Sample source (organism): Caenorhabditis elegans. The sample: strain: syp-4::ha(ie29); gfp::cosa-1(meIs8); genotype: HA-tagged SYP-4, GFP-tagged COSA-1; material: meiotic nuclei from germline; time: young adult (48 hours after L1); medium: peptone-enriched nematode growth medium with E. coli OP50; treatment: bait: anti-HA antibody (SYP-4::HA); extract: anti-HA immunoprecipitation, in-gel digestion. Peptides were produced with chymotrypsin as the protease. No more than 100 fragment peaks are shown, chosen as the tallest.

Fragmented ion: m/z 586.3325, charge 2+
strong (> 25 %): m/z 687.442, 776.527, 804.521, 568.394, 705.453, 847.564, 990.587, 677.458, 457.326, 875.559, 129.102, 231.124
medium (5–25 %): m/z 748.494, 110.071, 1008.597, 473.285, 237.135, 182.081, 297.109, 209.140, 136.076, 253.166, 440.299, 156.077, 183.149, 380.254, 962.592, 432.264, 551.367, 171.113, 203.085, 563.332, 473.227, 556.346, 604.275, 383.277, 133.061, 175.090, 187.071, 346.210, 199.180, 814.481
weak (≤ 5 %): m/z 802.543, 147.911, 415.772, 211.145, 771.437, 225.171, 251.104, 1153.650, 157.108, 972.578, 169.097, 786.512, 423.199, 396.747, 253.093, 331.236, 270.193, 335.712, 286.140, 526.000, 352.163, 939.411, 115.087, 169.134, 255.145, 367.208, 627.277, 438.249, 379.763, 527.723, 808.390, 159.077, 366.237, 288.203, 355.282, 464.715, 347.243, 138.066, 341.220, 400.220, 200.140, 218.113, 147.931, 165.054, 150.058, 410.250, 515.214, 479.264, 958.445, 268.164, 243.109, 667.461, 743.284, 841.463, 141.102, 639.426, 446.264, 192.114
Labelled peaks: 182.08 y1 +Y, 297.11 y2 +D, 604.28 y5 +HVA, 270.19 b2 +RI, 383.28 b3 +L, 440.30 b4 +G, 568.39 b5 +K, 705.45 b6 +H, 804.52 b7 +V, 875.56 b8 +A, 990.59 b9 +D, 253.17 b2-NH3, 551.37 b5-NH3, 687.44 b6-H2O, 786.51 b7-H2O, 972.58 b9-H2O, 355.28 a3, 677.46 a6, 776.53 a7, 847.56 a8, 962.59 a9, 159.08 internal AD-CO, 171.11 internal LG, 187.07 internal AD, 209.14 internal HV-CO, 237.14 internal HV, 286.14 internal VAD, 423.20 internal HVAD, 110.07 immonium H, 136.08 immonium Y
Proposed peptide: RILGKHVADY, 99%
Mods: none
Molecular formula: C53H86N16O14
Bonds covered: 8 of 9
Protein: Large ribosomal subunit protein uL18 (rpl-5, P49405)
Position in protein: 197-206
Taxon: Caenorhabditis elegans
Observed mass: 1170.650 Da
Order taken from the database: R1-I2